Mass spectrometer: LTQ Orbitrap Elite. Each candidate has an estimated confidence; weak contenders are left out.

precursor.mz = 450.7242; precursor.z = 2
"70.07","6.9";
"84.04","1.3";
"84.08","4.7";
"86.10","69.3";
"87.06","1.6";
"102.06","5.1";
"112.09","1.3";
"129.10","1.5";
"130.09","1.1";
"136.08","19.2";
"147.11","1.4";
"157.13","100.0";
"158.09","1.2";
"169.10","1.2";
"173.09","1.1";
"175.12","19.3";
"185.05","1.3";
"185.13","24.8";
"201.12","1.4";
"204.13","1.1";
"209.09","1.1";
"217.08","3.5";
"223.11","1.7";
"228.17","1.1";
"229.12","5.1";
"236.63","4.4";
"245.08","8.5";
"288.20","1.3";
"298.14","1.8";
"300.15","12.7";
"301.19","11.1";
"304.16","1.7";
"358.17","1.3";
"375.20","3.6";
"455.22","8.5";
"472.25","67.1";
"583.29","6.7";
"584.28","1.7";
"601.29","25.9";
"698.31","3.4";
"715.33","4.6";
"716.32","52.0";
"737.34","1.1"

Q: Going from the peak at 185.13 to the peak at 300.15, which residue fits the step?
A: The separation is 115.02, consistent with asparagine (N) with deamidation at residue mass 115.03.

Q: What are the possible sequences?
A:
- ALN[Deamidated]EPAER (confidence 0.99)

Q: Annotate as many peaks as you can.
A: a2+ at 157.13; imm(L/I) at 86.10; y4+ at 472.25; y6+ at 716.32; y5+ at 601.29; b2+ at 185.13; y1+ at 175.12; b3+ at 300.15; y4-NH3+ at 455.22; int N[Deamidated]E at 245.08; imm(P) at 70.07; y5-H2O+ at 583.29; imm(E) at 102.06; int LN[Deamidated] at 229.12; y4++ at 236.63; y3+ at 375.20; int N[Deamidated]E-CO at 217.08; y6-H2O+ at 698.31; int EPA at 298.14; y2+ at 304.16; int LN[Deamidated]-CO at 201.12; int LN[Deamidated]E at 358.17; imm(E-H2O) at 84.04; imm(R-NH3) at 112.09; y1-NH3+ at 158.09; int PA at 169.10

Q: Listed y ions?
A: y1, y2, y3, y4, y5 and y6.

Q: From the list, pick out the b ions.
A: b2 and b3.

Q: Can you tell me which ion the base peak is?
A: m/z 157.13 is labelled a2+, which refers to the first 2 residues (AL), charge 1+, minus CO.

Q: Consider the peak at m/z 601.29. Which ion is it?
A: mz=601.29; ion=y5+; description=the last 5 residues (EPAER), charge 1+